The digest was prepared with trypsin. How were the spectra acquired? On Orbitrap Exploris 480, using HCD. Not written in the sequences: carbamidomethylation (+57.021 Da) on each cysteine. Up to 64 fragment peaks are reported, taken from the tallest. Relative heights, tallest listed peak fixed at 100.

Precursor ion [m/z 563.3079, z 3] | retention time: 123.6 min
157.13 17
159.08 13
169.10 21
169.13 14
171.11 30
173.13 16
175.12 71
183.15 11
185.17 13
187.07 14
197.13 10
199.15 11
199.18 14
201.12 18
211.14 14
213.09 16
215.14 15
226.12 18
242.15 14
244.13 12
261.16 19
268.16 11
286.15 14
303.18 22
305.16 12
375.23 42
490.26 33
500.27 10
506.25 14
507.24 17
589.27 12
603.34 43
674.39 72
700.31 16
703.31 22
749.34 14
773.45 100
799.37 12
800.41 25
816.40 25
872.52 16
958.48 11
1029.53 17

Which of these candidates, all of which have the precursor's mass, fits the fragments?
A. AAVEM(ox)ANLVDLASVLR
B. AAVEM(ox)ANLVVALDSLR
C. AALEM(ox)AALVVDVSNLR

The answer is B, AAVEM(ox)ANLVVALDSLR. b and y ions with a match: 7 for A, 11 for B and 1 for C.

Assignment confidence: 99%
Assigned peaks: {"internal AV": 171.11, "internal SL-CO": 173.13, "y1": 175.12, "internal VV": 199.15, "internal SL": 201.12, "b3": 242.15, "y3": 375.23, "y4": 490.26, "b6": 589.27, "y5": 603.34, "y6": 674.39, "b7": 703.31, "y7": 773.45, "b8-NH3": 799.37, "y15-NH3^2": 800.41, "b8": 816.40, "y8": 872.52}